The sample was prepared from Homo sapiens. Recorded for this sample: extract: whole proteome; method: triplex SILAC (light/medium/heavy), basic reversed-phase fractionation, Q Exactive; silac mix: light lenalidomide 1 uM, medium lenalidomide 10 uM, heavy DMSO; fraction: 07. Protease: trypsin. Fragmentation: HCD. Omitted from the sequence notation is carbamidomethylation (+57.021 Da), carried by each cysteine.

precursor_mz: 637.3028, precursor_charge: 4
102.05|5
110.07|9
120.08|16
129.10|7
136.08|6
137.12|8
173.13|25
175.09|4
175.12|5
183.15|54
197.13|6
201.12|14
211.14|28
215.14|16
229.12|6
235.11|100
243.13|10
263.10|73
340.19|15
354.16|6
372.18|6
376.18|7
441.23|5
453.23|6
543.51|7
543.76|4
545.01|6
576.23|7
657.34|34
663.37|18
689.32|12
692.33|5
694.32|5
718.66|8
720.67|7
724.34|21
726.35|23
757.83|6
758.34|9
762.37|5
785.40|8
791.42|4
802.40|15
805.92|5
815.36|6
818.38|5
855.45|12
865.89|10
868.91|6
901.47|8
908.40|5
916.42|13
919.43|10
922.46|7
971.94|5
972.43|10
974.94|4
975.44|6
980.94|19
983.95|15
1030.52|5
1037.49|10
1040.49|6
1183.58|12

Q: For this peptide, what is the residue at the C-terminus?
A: R (arginine).

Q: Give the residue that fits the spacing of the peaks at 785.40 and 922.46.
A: The step is 137.06; histidine (H) has residue mass 137.06 and matches it.

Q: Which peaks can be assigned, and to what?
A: 235.11: a2 | 263.10: b2 | 183.15: internal LP-CO | 657.34: y6 | 211.14: internal LP | 724.34: y19^3+ | 980.94: y17^2+ | 120.08: Imm-F | 215.14: internal LE-CO | 340.19: internal PLE | 916.42: y16^2+ | 972.43: y17-NH3^2+ | 865.89: y15^2+ | 243.13: internal LE | 110.07: Imm-H | 758.34: y13^2+ | 785.40: y7 | 922.46: y8 | 376.18: b3 | 543.51: y19^4+ | 815.36: y14^2+ | 441.23: internal PLET | 175.12: y1 | 102.05: Imm-E | 971.94: y17-H2O^2+ | 543.76: y19^4+ isotope

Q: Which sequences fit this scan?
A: DFLPLETTNNNNNHHQPGAWAR (confidence 0.99)